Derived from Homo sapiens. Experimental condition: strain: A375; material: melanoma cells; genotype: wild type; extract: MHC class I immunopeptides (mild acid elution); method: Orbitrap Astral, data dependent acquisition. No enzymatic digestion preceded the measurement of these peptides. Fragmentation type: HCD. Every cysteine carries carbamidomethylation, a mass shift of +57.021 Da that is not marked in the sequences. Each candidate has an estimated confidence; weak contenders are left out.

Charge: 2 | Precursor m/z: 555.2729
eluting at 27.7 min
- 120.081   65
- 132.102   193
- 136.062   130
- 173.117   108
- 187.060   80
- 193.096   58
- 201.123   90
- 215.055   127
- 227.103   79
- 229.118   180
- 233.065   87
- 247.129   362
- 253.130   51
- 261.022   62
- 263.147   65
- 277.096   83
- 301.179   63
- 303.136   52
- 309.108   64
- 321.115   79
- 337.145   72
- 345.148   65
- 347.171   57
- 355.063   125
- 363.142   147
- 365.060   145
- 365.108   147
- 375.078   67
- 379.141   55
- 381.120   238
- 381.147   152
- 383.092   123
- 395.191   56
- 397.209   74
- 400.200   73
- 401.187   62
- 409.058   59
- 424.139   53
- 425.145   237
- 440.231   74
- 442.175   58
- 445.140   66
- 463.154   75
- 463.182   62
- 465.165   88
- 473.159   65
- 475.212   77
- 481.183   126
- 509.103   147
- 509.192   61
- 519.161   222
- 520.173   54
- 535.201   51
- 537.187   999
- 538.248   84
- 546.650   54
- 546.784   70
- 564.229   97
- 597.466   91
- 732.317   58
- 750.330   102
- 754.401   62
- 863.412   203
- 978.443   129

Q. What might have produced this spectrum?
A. EPEPEPALDL (prob. 0.99)

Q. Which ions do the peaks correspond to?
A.
mz,ion
132.102,y1
227.103,b2
229.118,y2-H2O
247.129,y2
395.191,internal-PEPA
397.209,internal-PALD
564.229,b5-H2O
732.317,b7-H2O
750.330,b7
754.401,y7
863.412,b8
978.443,b9